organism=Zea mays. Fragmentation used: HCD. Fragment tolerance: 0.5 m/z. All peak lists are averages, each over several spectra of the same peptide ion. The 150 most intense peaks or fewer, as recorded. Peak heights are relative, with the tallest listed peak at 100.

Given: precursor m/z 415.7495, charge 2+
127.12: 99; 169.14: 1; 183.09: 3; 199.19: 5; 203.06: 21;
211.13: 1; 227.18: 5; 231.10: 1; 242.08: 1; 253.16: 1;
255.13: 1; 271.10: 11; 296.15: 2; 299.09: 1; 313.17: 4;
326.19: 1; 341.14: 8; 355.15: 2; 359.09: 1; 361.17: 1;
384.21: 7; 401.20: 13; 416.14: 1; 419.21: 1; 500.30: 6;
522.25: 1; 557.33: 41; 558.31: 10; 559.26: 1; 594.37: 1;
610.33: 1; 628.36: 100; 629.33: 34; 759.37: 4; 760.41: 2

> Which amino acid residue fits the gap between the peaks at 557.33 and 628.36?
With a residue mass of 71.04, alanine (A) matches the gap of 71.03.

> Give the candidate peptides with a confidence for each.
{"AMAGVLLR": 0.99}

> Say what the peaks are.
y6 628.36
y5 557.33
y6 13C 629.33
b2 203.06
y3 401.20
y2-NH3 271.10
y5 13C 558.31
y3-NH3 384.21
y4 500.30
b4-H2O 313.17
y7 759.37
y7 13C 760.41

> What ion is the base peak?
Assignment for m/z 628.36: y6, i.e. the last 6 residues (AGVLLR), charge 1+.

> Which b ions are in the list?
b2.